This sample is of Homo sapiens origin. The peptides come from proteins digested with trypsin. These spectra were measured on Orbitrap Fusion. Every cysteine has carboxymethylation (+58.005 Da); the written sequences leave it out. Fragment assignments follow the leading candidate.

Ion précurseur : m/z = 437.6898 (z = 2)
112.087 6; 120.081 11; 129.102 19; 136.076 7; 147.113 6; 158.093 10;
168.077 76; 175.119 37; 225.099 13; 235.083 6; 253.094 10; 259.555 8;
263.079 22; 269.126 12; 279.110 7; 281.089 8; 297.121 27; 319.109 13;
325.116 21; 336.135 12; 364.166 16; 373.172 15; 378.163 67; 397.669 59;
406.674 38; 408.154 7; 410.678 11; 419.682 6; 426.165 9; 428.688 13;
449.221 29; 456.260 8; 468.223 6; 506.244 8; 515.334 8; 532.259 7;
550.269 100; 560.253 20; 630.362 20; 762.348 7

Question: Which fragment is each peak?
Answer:
175.12 y1
449.22 y3
373.17 y6-H2O²⁺
319.11 y2-NH3
428.69 parent-H2O²⁺
336.14 y2
158.09 y1-NH3
426.17 b4
408.15 b4-H2O
112.09 imm. R-NH3

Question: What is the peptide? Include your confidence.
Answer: (pyro)-QAENICR
How sure: 85%
Close rivals: (pyro)-QANEICR (5%)
The order of two neighbouring residues is in doubt.

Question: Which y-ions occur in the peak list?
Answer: y1, y2 and y3.

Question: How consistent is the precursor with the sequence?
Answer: Since the calculated m/z is 437.6898, the error works out to 0.0 ppm.